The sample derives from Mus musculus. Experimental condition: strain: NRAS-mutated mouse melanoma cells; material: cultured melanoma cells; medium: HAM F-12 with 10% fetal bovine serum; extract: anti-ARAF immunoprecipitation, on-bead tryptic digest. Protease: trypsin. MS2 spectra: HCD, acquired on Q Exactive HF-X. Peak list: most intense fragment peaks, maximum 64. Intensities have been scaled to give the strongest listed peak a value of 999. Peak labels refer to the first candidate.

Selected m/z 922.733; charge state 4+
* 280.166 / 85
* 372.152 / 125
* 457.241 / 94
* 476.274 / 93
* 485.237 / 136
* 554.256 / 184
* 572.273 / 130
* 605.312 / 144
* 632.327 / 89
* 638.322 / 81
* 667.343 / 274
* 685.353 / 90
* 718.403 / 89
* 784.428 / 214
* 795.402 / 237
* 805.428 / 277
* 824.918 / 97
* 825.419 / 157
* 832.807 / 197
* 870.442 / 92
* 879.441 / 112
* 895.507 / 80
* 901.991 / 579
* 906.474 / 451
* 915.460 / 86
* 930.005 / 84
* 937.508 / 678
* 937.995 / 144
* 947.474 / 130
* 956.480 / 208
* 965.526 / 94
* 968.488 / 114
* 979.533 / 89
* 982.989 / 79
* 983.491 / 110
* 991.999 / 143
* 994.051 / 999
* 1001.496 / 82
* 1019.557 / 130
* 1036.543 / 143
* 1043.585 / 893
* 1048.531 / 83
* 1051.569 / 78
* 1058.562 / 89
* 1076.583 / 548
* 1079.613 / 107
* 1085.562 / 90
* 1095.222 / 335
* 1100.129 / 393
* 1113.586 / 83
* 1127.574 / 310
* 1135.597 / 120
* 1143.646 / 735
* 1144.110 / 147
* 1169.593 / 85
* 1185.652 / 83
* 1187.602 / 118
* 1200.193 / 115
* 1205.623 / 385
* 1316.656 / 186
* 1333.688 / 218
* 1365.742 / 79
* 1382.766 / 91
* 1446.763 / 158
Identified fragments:
476.274  y4
605.312  y5 +E
718.403  y6 +I
805.428  y7 +S
906.474  y8 +T
1019.557  y9 +L
1076.583  y10 +G
1205.623  y11 +E
1333.688  y12 +Q
667.343  y12^2
1446.763  y13 +L
1382.766  b12
879.441  b15^2 +MDE
1058.562  y10-18
1187.602  y11-18
1316.656  y12-17
1051.569  b9-17
1365.742  b12-17
870.442  b15-18^2
956.480  b17-18^2
991.999  b18-18^2
1048.531  b19-18^2
1169.593  b21-17^2
Interpretation: QITVEELVRSQVMDEATALQLQEGLTSIEEVTK (good, 90%)
Monoisotopic mass: 3686.8924 Da; Matched intensity: 32%; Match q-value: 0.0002; Protein match: Plectin (Plec, Q9QXS1); Location: 4035-4067; Organism: Mus musculus; Observed mass: 3686.903 Da; Order taken from the database: Q1-V12, M13-E15, A16-Q20, E30-K33